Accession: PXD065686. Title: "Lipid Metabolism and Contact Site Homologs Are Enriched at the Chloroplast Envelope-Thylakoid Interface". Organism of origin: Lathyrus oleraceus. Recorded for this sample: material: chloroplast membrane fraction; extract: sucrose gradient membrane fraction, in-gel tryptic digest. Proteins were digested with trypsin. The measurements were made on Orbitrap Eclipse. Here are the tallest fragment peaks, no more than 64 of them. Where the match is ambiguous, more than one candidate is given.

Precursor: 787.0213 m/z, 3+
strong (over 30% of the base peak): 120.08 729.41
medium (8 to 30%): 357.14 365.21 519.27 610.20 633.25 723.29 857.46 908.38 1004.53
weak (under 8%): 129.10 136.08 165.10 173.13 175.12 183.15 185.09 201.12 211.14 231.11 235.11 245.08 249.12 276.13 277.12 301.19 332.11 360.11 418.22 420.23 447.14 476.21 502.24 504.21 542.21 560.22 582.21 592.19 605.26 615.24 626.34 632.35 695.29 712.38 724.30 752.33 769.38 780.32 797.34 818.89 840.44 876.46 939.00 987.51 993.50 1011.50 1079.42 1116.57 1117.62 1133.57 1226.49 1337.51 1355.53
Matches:
#1 ISDEDYPSGDFEFQPITGWR, probability 99%
Theoretical neutral mass: 2358.0441 Da | Mass error: -0.8 ppm | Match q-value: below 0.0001 | Taxon: Pisum sativum | Neutral mass: 2358.042 Da | Order taken from the database: I1-S2, D3-D5, P7-D10, G18-W19
Peak annotations: [(729.41, "y6"), (120.08, "immonium F"), (519.27, "y4"), (1004.53, "y8"), (857.46, "y7"), (633.25, "int PSGDFE"), (357.14, "int PSGD"), (365.21, "y6^2"), (723.29, "b6"), (136.08, "immonium Y"), (840.44, "y7-NH3"), (183.15, "int PI-CO"), (175.12, "y1"), (418.22, "y3"), (447.14, "int SDED"), (276.13, "int FQ"), (818.89, "y14^2"), (632.35, "y5"), (560.22, "b5"), (1133.57, "y9"), (504.21, "int PSGDF"), (1079.42, "b10"), (420.23, "y7-H2O^2"), (245.08, "int DE"), (1355.53, "b12"), (695.29, "a6"), (277.12, "int FE"), (201.12, "b2"), (360.11, "int DED"), (173.13, "a2"), (987.51, "y8-NH3"), (211.14, "int PI"), (712.38, "y6-NH3"), (1226.49, "b11"), (502.24, "y4-NH3"), (332.11, "int SDE"), (249.12, "int FE-CO"), (542.21, "b5-H2O"), (1337.51, "b12-H2O"), (185.09, "int PS")]